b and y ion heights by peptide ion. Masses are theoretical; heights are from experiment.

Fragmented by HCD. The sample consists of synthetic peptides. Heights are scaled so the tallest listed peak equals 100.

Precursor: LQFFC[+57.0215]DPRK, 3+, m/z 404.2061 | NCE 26
147.113 2 <y1>
200.637 15 <y3²⁺>
242.150 17 <b2>
303.214 1 <y2>
338.166 12 <y5²⁺>
389.218 3 <b3>
400.267 100 <y3>
411.700 32 <y6²⁺>
485.234 56 <y7²⁺>
515.294 7 <y4>
549.263 8 <y8²⁺>
675.324 37 <y5>
822.393 16 <y6>
969.461 1 <y7>

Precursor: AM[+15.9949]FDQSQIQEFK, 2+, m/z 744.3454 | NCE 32
147.113 27 <y1>
219.080 98 <b2>
294.181 53 <y2>
366.148 13 <b3>
423.224 29 <y3>
481.175 13 <b4>
551.282 65 <y4>
609.234 6 <b5>
664.366 48 <y5>
696.266 4 <b6>
792.425 23 <y6>
824.324 3 <b7>
879.457 82 <y7>
937.408 4 <b8>
1007.516 33 <y8>
1122.543 60 <y9>
1269.611 100 <y10>

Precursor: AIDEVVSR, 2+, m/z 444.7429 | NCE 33
175.119 9 <y1>
185.128 12 <b2>
262.151 5 <y2>
300.155 5 <b3>
361.219 13 <y3>
429.198 1 <b4>
460.288 20 <y4>
589.330 24 <y5>
704.357 100 <y6>
817.441 2 <y7>

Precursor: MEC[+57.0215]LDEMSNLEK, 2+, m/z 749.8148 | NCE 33
147.113 16 <y1>
261.090 69 <b2>
276.155 18 <y2>
389.239 15 <y3>
421.121 69 <b3>
503.282 18 <y4>
534.205 3 <b4>
590.314 44 <y5>
619.773 4 <y10²⁺>
649.232 7 <b5>
684.294 2 <y11²⁺>
721.355 38 <y6>
778.275 2 <b6>
850.398 36 <y7>
965.424 100 <y8>
1078.509 43 <y9>
1238.539 48 <y10>
1367.582 8 <y11>

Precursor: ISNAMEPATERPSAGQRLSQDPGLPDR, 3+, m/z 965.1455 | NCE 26
175.119 6 <y1>
654.357 83 <y6>
1120.540 100 <b21²⁺>

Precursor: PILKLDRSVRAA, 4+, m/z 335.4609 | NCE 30
161.092 3 <y2>
211.144 28 <b2>
226.665 2 <b4²⁺>
317.193 5 <y3>
324.228 6 <b3>
330.201 32 <y6²⁺>
376.900 5 <y10³⁺>
387.714 48 <y7²⁺>
414.594 2 <y11³⁺>
416.262 3 <y4>
444.257 78 <y8²⁺>
462.287 3 <b8²⁺>
503.294 9 <y5>
508.304 100 <y9²⁺>
564.846 79 <y10²⁺>

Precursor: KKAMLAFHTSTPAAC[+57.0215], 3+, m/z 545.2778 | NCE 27
129.102 4 <b2²⁺>
179.048 100 <y1>
250.086 35 <y2>
257.197 2 <b2>
418.175 4 <y4>
514.789 2 <b9²⁺>
558.305 1 <b10²⁺>
572.359 1 <b5>
608.829 19 <b11²⁺>
643.396 2 <b6>
657.355 3 <b12²⁺>
692.874 68 <b13²⁺>
728.392 88 <b14²⁺>
790.464 1 <b7>
1216.651 2 <b11>

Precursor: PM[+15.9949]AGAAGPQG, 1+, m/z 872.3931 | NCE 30
245.095 63 <b2>
301.151 65 <y3>
316.133 31 <b3>
358.172 49 <y4>
373.154 59 <b4>
429.209 35 <y5>
444.191 100 <b5>
515.228 90 <b6>
572.250 73 <b7>
628.305 55 <y8>
797.361 39 <b9>

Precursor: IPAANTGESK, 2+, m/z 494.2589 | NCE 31
147.113 6 <y1>
211.144 6 <b2>
234.145 8 <y2>
282.181 2 <b3>
420.209 2 <y4>
437.717 100 <y9²⁺>
521.257 3 <y5>
635.299 7 <y6>
706.337 14 <y7>
777.374 27 <y8>
874.427 13 <y9>

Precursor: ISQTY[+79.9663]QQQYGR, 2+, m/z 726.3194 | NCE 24
175.119 7 <y1>
201.123 13 <b2>
232.140 42 <y2>
329.182 7 <b3>
395.204 47 <y3>
430.230 15 <b4>
523.262 32 <y4>
562.232 11 <y8²⁺>
626.261 100 <y9²⁺>
651.321 31 <y5>
669.777 96 <y10²⁺>
673.259 13 <b5>
779.379 45 <y6>
801.318 8 <b6>
929.376 9 <b7>
1022.409 44 <y7>
1057.435 13 <b8>
1123.457 71 <y8>
1220.498 11 <b9>
1251.515 3 <y9>
1277.520 2 <b10>
1338.547 6 <y10>

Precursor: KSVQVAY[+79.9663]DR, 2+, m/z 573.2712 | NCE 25
175.119 30 <y1>
216.134 13 <b2>
290.146 6 <y2>
315.203 21 <b3>
416.173 2 <y6²⁺>
443.261 10 <b4>
465.708 5 <y7²⁺>
533.176 18 <y3>
542.330 30 <b5>
604.213 70 <y4>
613.367 12 <b6>
703.281 59 <y5>
831.340 24 <y6>
856.396 2 <b7>
930.408 48 <y7>
971.423 30 <b8>
1017.440 100 <y8>

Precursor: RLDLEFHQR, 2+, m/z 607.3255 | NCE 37
175.119 94 <y1>
270.192 11 <b2>
303.178 21 <y2>
385.219 100 <b3>
440.236 17 <y3>
456.240 18 <b7²⁺>
472.733 2 <y7²⁺>
498.303 14 <b4>
520.270 20 <b8²⁺>
529.275 10 <y8²⁺>
587.305 49 <y4>
627.346 60 <b5>
716.347 17 <y5>
774.414 64 <b6>
829.432 77 <y6>
911.473 42 <b7>
944.458 38 <y7>
1039.532 21 <b8>
1057.542 39 <y8>